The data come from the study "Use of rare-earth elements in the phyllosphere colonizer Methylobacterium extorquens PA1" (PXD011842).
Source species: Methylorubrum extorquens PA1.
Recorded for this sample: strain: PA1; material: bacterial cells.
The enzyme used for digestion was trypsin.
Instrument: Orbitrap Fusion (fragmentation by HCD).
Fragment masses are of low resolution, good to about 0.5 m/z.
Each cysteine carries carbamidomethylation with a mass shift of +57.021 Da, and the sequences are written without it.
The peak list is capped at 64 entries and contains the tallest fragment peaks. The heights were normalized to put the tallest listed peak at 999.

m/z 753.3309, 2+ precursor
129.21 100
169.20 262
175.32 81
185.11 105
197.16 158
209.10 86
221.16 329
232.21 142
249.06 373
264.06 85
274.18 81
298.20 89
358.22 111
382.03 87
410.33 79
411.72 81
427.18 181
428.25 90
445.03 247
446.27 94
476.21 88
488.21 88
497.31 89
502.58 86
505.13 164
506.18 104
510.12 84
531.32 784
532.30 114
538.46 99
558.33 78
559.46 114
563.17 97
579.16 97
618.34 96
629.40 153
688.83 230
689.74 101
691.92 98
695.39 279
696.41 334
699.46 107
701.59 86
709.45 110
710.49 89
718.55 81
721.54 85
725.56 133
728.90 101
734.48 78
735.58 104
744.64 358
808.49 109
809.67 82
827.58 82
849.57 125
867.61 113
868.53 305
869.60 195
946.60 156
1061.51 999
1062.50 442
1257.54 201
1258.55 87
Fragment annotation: y_1 175.32 | y_2 232.21 | y_5 505.13 | y_7 734.48 | y_8 849.57 | y_10 1061.51 | y_10²⁺ 531.32 | y_12 1257.54 | b_2 249.06 | b_4 445.03 | y_5-NH3 488.21 | b_4-H2O 427.18 | a_2 221.16 | y_12²⁺ or a_6 629.40 | precursor-H2O²⁺ 744.64 | y_10 isotope 1062.50 | y_12 isotope 1258.55
Shortlist:
1. M(+15.99)TPVPDDTQASDGR (firm, 99%)
Mods: oxidation on M1; Formula: C59H96N18O26S; Theoretical neutral mass: 1504.6464 Da; Precursor mass error: +0.6 ppm; Intensity explained: 46%; Backbone bonds with an ion: 7 of 13; Neutral mass: 1504.647 Da; Residues the ladder does not order: M1-T2, P3-V4, P5-D6, T8-Q9, A10-D12